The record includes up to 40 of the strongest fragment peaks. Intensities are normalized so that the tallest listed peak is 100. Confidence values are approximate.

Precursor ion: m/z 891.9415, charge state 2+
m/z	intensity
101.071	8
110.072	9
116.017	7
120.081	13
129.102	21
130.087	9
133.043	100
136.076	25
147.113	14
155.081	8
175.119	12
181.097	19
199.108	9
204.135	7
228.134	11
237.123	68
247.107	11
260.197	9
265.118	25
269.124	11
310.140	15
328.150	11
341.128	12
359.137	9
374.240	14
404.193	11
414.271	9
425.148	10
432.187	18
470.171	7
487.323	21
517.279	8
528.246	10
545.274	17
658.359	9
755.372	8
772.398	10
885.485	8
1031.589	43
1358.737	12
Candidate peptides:
  TYC(cam)PTEPGNYIINIK 0.99
Modified residues: carbamidomethylation on C3
Formula: C80H123N19O25S
Calculated monoisotopic mass: 1781.8658 Da
Error: +1.5 ppm
Measured neutral mass: 1781.868 Da
Assignments: 147.113 = y1; 260.197 = y2; 374.240 = y3; 487.323 = y4; 1031.589 = y9; 1358.737 = y12; 265.118 = b2; 425.148 = b3; 129.102 = y1-H2O; 130.087 = y1-NH3; 247.107 = b2-H2O; 237.123 = a2; 269.124 = internal-PGN; 310.140 = internal-PTE-H2O; 328.150 = internal-PTE; 341.128 = internal-C(cam)PT-H2O; 359.137 = internal-C(cam)PT; 432.187 = internal-PGNY; 545.274 = internal-PGNYI; 658.359 = internal-PGNYII; 133.043 = C(cam) immonium; 136.076 = Y immonium

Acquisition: The sample was sourced from Homo sapiens. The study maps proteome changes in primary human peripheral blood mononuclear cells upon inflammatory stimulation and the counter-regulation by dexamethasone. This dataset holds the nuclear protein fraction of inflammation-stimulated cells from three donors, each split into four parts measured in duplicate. The sample: material: peripheral blood mononuclear cells; treatment: inflammatory stimulation; extract: nuclear proteins; method: Q Exactive LC-MS/MS. Precursor fragmentation: HCD.